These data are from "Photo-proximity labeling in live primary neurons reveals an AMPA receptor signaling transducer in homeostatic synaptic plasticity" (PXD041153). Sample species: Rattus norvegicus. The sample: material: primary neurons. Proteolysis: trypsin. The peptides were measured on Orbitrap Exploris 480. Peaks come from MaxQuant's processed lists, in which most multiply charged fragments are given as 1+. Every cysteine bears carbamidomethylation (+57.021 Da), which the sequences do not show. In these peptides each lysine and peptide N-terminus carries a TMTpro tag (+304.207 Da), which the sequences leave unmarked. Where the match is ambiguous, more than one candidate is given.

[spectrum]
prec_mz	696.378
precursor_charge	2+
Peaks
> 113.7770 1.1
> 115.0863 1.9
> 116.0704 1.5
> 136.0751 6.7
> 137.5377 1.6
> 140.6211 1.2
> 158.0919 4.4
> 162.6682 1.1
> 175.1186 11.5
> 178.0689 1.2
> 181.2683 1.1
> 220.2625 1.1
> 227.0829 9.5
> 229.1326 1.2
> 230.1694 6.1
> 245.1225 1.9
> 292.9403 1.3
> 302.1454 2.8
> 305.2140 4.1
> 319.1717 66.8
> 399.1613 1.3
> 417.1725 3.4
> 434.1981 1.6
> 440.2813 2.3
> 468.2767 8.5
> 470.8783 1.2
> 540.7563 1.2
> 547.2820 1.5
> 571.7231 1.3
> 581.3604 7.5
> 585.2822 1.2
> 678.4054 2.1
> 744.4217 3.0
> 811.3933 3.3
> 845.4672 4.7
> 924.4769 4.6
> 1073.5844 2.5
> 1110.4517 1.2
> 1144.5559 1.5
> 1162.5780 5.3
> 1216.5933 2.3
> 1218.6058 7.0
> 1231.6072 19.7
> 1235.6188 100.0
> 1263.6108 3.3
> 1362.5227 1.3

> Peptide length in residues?
9 residues.

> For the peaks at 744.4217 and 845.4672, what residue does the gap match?
Between the peaks lies a gap of 101.0455, matching threonine (T), for which the residue mass is 101.0477.

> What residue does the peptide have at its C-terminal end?
Arginine, written R.

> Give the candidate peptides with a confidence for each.
YIYTIDGSR, 99%

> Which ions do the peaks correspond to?
y3 319.17, y1 175.12, b1 468.28, b2 581.36, Y immonium 136.08, b4 845.47, y8 924.48, y1-NH3 158.09, cleaved tag 305.21, y4-NH3 417.17, y7 811.39, b3 744.42, y3-NH3 302.15, b6 1073.58, a1 440.28, y2-NH3 245.12, y4 434.20, y5 547.28